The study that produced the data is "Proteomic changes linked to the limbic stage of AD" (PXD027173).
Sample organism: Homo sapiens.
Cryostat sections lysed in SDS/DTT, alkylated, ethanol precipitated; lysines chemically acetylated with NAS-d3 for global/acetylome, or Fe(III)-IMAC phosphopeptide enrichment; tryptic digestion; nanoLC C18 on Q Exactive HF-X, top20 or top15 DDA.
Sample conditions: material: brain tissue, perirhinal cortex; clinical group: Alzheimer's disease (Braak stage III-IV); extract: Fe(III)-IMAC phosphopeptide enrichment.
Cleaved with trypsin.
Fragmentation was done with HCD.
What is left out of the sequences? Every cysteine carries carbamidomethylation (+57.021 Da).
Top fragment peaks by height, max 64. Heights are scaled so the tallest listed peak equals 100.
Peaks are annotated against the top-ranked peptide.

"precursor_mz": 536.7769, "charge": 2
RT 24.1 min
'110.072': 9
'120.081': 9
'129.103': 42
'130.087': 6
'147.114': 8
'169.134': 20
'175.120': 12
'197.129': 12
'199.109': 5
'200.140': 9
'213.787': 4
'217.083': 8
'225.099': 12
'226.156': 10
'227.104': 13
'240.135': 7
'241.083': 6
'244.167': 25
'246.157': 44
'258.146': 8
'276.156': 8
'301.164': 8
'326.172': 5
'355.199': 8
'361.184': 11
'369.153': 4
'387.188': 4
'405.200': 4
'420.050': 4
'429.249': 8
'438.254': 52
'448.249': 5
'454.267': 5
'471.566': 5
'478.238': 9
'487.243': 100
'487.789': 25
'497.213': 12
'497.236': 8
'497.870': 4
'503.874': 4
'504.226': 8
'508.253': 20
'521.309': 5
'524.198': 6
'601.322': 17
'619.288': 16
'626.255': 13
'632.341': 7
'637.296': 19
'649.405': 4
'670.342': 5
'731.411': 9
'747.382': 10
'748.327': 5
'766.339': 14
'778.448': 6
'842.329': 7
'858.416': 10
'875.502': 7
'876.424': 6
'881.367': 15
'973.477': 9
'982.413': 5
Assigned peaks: y1 (147.114) | y2 (244.167) | y5 (619.288) | y6 (747.382) | y7 (876.424) | y8 (973.477) | y8++ (487.243) | b2 (197.129) | b3 (326.172) | b4 (454.267) | y1-H2O (129.103) | y1-NH3 (130.087) | y2-H2O (226.156) | y4-H2O (504.226) | y5-H3PO4 (521.309) | y6-H3PO4 (649.405) | y7-H3PO4 (778.448) | y7-H2O (858.416) | y8-H3PO4 (875.502) | y8-H3PO4++ (438.254) | y8-H2O++ (478.238) | b7-H3PO4 (731.411) | a2 (169.134) | p-H3PO4++ (487.789) | internal-PE-CO (199.109) | internal-PE (227.104) | internal-EK-H2O (240.135) | internal-EK (258.146) | internal-PEK (355.199)
Best hit: VPEKPPT[+79.9663]PK (prob. 99%)
Modified residues: phosphorylation on T7 | Precursor mass error: +2.5 ppm | Bonds covered: 6 of 8 | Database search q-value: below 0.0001 | Source protein: Junctophilin-1 (JPH1, Q9HDC5) | Position in protein: 442-450 | Protein's organism: Homo sapiens | Precursor neutral mass: 1071.539 Da | Residues the ladder does not order: P5-T7